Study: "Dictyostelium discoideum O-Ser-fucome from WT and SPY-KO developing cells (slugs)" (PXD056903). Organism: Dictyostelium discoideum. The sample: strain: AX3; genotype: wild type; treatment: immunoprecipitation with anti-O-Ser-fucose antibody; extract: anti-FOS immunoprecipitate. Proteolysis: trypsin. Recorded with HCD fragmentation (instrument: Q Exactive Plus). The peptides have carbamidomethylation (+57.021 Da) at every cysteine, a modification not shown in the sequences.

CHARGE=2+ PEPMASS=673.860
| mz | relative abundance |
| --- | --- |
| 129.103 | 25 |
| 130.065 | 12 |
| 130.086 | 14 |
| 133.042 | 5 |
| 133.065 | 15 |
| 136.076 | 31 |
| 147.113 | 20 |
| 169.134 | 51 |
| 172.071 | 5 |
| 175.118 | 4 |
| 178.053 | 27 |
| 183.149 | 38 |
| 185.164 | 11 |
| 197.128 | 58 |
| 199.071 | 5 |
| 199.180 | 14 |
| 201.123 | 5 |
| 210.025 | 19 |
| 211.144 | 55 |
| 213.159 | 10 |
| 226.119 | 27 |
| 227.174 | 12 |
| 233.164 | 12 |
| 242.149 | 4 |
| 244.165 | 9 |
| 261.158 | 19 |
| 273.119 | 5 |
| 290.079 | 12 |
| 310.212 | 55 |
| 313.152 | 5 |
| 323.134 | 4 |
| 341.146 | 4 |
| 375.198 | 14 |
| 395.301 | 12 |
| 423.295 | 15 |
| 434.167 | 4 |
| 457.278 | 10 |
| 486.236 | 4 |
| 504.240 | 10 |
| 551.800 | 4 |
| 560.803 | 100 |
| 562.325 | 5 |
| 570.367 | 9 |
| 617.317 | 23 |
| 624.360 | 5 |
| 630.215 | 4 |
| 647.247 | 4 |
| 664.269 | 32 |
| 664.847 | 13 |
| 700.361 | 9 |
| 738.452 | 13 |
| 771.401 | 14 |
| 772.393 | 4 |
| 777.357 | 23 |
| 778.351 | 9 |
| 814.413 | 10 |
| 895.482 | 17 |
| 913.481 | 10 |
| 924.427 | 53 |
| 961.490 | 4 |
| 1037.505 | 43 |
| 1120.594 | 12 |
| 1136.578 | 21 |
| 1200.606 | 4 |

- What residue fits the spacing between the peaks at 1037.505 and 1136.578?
  The spacing comes out at 99.073. That corresponds to valine (V), residue mass 99.068.

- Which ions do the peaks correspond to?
  147.113 [y1], 261.158 [y2], 375.198 [y3], 504.240 [y4], 664.269 [y5], 777.357 [y6], 924.427 [y7], 1037.505 [y8], 1136.578 [y9], 617.317 [y10^2], 211.144 [b2], 310.212 [b3], 423.295 [b4], 570.367 [b5], 1200.606 [b10], 129.103 [y1-18], 130.086 [y1-17], 486.236 [y4-18], 647.247 [y5-17], 183.149 [a2], 395.301 [a4], 664.847 [parent-18^2], 169.134 [int. PV-28], 185.164 [int. VI-28], 197.128 [int. PV], 213.159 [int. VI], 290.079 [int. CE], 457.278 [int. PVIF], 133.042 [imm(C(cam))]

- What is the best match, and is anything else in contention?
  LPVIFICENNK (confidence 99%)